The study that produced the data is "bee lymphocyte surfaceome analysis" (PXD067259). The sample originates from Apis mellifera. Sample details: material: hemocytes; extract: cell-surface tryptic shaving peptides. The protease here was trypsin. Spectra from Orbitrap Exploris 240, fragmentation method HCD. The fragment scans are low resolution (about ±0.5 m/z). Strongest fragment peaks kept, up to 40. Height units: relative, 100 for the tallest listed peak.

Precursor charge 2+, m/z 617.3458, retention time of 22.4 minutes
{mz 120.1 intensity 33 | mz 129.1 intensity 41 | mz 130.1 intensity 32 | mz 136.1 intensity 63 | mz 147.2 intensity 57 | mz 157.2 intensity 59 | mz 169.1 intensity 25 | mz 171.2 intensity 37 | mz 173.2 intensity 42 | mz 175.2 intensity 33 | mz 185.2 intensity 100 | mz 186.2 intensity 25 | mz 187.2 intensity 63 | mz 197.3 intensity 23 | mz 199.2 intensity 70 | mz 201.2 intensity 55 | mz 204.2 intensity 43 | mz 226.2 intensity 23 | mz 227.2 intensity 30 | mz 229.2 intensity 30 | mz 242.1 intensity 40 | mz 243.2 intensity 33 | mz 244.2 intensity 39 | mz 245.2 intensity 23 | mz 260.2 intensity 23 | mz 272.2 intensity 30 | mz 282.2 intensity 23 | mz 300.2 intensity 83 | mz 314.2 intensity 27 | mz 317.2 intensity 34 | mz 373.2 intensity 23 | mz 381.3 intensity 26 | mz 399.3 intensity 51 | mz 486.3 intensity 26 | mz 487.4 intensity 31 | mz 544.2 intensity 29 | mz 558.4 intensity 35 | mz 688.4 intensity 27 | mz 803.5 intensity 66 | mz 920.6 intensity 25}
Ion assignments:
y1: 147.2
y2: 204.2
y3: 317.2
y5: 487.4
y6: 558.4
y9: 920.6
b2: 185.2
b3: 314.2
y1-H2O: 129.1
a2: 157.2
imm. Y: 136.1
Call: IAEAYQAGLIGK (confidence 0.99)
Molecular formula: C56H92N14O17 | Calculated monoisotopic mass: 1232.6765 Da | Error: +0.5 ppm | Intensity explained: 33% | Bonds covered: 7 of 11 | Source protein: NADH dehydrogenase [ubiquinone] flavoprotein 1, mitochondrial (LOC408367, A0A7M7R2Q7) | Residues: 193-204 | Residues whose order the peaks leave open: I1-A2, A4-Q6, G8-L9